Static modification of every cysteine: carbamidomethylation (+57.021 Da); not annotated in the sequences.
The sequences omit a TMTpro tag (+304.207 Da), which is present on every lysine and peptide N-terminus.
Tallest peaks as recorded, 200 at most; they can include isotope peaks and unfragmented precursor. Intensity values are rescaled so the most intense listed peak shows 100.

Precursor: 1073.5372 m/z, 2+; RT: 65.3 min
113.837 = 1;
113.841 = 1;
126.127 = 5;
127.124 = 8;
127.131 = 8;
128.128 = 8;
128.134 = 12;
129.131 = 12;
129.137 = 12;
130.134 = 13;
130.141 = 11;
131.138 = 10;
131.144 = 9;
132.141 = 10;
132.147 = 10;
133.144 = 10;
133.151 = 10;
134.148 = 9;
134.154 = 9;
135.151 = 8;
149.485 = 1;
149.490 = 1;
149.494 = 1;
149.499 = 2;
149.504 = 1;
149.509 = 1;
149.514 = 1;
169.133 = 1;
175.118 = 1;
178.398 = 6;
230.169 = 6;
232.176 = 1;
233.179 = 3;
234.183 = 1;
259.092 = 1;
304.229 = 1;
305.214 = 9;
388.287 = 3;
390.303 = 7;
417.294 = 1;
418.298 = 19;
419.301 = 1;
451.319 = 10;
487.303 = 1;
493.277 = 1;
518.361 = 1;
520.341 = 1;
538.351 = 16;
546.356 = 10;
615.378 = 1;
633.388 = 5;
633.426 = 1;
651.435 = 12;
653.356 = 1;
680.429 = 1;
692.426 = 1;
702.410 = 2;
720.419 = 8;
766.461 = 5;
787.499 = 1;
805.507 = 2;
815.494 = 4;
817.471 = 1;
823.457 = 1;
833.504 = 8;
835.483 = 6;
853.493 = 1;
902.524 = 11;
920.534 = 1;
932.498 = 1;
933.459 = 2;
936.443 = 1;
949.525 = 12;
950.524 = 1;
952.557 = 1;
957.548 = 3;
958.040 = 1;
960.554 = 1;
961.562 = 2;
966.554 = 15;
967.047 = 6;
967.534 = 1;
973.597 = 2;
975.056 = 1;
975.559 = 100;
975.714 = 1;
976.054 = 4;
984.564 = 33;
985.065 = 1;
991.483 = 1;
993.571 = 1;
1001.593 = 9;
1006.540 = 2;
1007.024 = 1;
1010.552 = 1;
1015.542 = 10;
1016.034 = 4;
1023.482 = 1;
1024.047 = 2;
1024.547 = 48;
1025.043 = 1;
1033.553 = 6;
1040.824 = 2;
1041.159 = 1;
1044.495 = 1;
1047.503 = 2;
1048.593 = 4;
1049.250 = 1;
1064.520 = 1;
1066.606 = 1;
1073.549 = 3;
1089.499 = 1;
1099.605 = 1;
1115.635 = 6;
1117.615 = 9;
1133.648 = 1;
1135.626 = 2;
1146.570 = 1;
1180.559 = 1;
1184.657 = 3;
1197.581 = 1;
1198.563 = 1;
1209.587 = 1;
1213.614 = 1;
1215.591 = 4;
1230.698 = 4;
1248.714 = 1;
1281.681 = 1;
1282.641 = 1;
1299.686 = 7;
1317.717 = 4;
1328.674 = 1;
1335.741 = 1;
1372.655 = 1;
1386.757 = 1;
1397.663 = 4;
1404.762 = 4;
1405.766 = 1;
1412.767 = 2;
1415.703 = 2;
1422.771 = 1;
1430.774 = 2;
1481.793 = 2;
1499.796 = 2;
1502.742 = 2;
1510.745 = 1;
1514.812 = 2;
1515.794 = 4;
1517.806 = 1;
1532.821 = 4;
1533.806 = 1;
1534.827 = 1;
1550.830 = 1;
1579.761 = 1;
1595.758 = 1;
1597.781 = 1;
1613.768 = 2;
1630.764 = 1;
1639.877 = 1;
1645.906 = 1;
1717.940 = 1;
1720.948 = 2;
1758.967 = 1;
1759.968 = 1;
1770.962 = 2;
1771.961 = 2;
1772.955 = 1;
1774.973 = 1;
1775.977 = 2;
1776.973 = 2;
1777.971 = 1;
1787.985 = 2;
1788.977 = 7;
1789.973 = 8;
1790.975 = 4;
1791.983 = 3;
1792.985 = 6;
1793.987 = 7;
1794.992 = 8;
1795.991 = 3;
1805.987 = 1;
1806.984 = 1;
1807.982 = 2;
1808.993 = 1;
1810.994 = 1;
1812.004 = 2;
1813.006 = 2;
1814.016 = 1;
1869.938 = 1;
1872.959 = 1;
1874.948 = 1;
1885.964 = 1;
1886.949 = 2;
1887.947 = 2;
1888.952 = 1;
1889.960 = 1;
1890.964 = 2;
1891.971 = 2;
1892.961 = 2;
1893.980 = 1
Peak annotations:
* 1024.547 = p-H3PO4++
* 418.298 = b1
* 538.351 = y2
* 130.134 = reporter
* 129.131 = reporter
* 949.525 = y6-H3PO4
* 128.134 = reporter
* 129.137 = reporter
* 651.435 = y3
* 902.524 = b6-H3PO4
* 130.141 = reporter
* 451.319 = y1
* 546.356 = b2
* 132.147 = reporter
* 131.138 = reporter
* 133.151 = reporter
* 133.144 = reporter
* 132.141 = reporter
* 134.148 = reporter
* 131.144 = reporter
* 1001.593 = b7-H3PO4
* 134.154 = reporter
* 305.214 = whole tag
* 135.151 = reporter
* 127.131 = reporter
* 128.128 = reporter
* 127.124 = reporter
* 720.419 = b4
* 833.504 = b5
* 390.303 = a1
* 835.483 = y5-H3PO4
* 1115.635 = b8-H3PO4
* 633.388 = b3
* 126.127 = reporter
* 766.461 = y4
* 1048.593 = y7-H3PO4
* 1397.663 = b10-H3PO4
* 1215.591 = y8-H3PO4
* 815.494 = b5-H2O
* 702.410 = b4-H2O
* 805.507 = a5
* 1047.503 = y6
* 933.459 = y5
* 1415.703 = y10-H3PO4
* 1502.742 = y11-H3PO4
* 518.361 = a2
* 1213.614 = b8
* 692.426 = a4
* 1328.674 = y9-H3PO4
* 1025.043 = p-H3PO4++ iso1
* 1146.570 = y7
* 419.301 = b1 iso1
* 615.378 = b3-H2O
* 1510.745 = b11-H3PO4
* 1282.641 = b9-H3PO4
* 633.426 = y3-H2O
* 1597.781 = b12-H3PO4
* 950.524 = y6-H3PO4 iso1
* 520.341 = y2-H2O
Matches:
* IQSSLS(ph)VNS(ph)DISK | 99%
Mods: phosphorylation on S6 and phosphorylation on S9
Calculated monoisotopic mass: 2145.0617 Da
Mass error: -0.9 ppm
Bond coverage: 12 of 12
Protein: MyoD family inhibitor domain-containing protein (MDFIC, Q9P1T7)
Location: 135-147
Organism: Homo sapiens

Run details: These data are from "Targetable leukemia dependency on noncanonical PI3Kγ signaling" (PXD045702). Taxon: Homo sapiens. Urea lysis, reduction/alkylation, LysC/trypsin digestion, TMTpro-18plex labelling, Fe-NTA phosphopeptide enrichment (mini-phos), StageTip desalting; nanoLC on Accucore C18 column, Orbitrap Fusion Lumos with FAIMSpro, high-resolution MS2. Proteolysis: trypsin. Peptides were fragmented with HCD and the spectra were recorded on Orbitrap Fusion Lumos.